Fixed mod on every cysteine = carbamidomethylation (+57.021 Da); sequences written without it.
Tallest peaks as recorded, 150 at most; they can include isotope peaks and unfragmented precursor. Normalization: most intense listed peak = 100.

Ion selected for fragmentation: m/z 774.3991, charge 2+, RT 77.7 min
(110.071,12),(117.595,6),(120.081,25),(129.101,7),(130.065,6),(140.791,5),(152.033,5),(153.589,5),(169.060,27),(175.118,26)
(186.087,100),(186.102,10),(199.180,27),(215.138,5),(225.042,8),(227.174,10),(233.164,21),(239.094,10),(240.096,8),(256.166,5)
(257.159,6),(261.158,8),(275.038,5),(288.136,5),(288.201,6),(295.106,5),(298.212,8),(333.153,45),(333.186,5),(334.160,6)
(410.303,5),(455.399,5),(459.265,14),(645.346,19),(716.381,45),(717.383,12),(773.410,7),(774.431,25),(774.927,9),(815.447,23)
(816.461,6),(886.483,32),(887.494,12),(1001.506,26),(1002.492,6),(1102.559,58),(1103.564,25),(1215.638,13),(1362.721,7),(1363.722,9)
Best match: GQFITDAVAWGQVR (high, 99%)
Mods: none | Elemental formula: C70H106N20O20 | Mass error: -3.6 ppm | Intensity explained: 72% | Backbone bonds with an ion: 10 of 13 | Protein match: Farnesyl-diphosphate farnesyltransferase (NITMOv2_1134, A0A0K2G9E9) | Residues: 76-89 | Species: Nitrospira moscoviensis | Neutral mass: 1546.784 Da | Stretches of unproven order: G1-Q2, G11-V13
Explained peaks: 186.09 is b2; 1102.56 is y10; 716.38 is y6; 333.15 is b3; 886.48 is y8; 169.06 is b2-NH3; 1001.51 is y9; 175.12 is y1; 120.08 is imm. F; 1103.56 is y10 iso1; 815.45 is y7; 233.16 is int. FI-CO; 645.35 is y5; 459.27 is y4; 1215.64 is y11; 887.49 is y8 iso1; 717.38 is y6 iso1; 1363.72 is y12 iso1; 261.16 is int. FI; 1362.72 is y12; 257.16 is y2-NH3; 334.16 is b3 iso1; 215.14 is int. IT

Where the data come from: The biological source of the sample is Nitrospira moscoviensis. enzyme=trypsin. Run on Q Exactive.